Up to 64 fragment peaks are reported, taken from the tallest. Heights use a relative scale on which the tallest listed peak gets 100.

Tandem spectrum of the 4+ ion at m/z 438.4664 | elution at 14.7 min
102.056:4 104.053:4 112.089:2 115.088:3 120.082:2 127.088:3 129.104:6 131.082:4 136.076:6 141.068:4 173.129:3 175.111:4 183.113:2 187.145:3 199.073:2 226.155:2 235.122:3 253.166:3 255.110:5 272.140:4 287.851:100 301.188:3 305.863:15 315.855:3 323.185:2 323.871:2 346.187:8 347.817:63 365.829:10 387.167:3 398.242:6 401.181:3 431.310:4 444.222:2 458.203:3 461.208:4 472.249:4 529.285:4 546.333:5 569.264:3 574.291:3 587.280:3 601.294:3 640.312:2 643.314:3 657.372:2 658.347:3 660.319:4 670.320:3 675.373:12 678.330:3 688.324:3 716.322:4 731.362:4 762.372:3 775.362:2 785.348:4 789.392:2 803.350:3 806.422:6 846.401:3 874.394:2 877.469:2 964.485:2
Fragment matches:
- 346.187: y3
- 461.208: y4
- 529.285: b4
- 658.347: b5
- 775.362: y7-NH3
- 640.312: b5-H2O
- 102.056: E immonium
- 104.053: M immonium
- 120.082: F immonium
Peptide call: RMLQESVDALFDNGR
Confidence in the match: likely, 80%
Alternatives: MLQESVDALFDNGRR (long shot, 10%)
Different peptides fit this precursor.
Precursor neutral mass: 1749.836 Da

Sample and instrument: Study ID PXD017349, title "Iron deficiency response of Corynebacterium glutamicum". This sample is of Corynebacterium glutamicum ATCC 13032 origin. Cells disrupted by bead beating; soluble proteins digested in solution with trypsin; ultrafiltered through a 10 kDa filter; nanoLC-MS/MS shotgun (DDA) and SWATH-MS on a TripleTOF 6600. The sample: strain: ATCC 13032; genotype: wild type; material: cells; medium: glucose minimal medium; time: late exponential phase; treatment: regular iron; dose: 36 µM iron. Proteolysis was carried out with trypsin. Run on TripleTOF 6600.